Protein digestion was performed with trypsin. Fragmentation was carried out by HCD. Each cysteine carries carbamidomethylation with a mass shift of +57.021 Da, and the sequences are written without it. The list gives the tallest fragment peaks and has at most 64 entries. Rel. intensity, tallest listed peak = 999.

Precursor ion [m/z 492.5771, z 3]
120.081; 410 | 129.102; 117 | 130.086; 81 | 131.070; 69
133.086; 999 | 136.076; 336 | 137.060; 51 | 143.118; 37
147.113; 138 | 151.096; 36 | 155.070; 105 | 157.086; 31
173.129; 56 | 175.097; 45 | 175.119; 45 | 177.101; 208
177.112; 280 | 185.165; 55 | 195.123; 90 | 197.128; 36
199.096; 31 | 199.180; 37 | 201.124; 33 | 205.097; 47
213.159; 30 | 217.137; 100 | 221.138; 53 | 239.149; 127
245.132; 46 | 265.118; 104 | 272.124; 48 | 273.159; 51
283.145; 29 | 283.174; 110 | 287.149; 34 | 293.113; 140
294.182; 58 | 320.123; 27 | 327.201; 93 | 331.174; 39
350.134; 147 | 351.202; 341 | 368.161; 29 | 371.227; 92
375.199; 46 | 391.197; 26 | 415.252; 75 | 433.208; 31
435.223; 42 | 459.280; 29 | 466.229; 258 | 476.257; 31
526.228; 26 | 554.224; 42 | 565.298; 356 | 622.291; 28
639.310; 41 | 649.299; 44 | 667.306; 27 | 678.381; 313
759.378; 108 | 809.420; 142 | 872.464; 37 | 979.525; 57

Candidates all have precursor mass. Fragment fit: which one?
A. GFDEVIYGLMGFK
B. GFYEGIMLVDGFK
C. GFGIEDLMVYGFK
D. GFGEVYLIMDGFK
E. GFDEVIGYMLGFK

Answer: B, GFYEGIMLVDGFK. b and y ions that find a matching peak: 5 for A, 12 for B, 5 for C, 5 for D and 5 for E.

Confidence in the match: 99%
Fragment ions: imm F at 120.08 | y5 at 565.30 | y3 at 351.20 | imm Y at 136.08 | y6 at 678.38 | y4 at 466.23 | a2 at 177.10 | internal-YEG at 350.13 | y7 at 809.42 | internal-YE at 293.11 | y1 at 147.11 | y1-H2O at 129.10 | internal-YE-CO at 265.12 | internal-IM-CO at 217.14 | y1-NH3 at 130.09 | y2 at 294.18 | y9 at 979.53 | internal-LV-CO at 185.17 | internal-VDG at 272.12 | b2 at 205.10 | internal-IM at 245.13 | b6-H2O at 649.30 | b5 at 554.22 | a6 at 639.31 | internal-LV at 213.16 | b3 at 368.16 | internal-DGF at 320.12 | b6 at 667.31 | a5 at 526.23